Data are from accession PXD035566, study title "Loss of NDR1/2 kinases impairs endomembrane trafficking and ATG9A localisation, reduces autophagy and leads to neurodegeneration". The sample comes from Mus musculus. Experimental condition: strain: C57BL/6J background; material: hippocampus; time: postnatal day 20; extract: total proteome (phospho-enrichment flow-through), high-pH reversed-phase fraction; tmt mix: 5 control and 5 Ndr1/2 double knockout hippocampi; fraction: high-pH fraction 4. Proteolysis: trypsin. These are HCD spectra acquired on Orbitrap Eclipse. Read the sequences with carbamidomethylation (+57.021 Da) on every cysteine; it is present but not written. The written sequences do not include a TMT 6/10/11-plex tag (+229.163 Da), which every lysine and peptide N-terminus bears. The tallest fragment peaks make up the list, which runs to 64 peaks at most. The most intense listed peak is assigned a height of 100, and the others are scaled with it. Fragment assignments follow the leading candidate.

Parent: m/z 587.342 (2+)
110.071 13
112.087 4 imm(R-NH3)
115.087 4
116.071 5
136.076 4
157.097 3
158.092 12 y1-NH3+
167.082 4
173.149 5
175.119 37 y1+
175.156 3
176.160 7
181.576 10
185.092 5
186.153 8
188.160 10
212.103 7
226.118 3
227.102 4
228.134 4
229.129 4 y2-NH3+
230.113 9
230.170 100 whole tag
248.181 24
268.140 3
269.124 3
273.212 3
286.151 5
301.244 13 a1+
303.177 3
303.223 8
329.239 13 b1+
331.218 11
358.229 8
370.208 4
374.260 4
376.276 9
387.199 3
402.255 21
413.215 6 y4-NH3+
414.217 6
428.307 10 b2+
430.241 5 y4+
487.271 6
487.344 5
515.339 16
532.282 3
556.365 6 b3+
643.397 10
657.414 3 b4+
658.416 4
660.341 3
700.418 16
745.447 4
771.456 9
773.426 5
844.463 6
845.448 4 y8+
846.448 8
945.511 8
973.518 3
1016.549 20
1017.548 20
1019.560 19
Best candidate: VVQTSPSAR
How sure: firm
Mods: only the fixed ones | Calculated monoisotopic mass: 1172.6716 Da | Bonds covered: 6 of 8 | Protein match: Centrosomal protein of 170 kDa protein B (Cep170b, Q80U49) | Protein's organism: Mus musculus | Order not shown by the fragments: P6-A8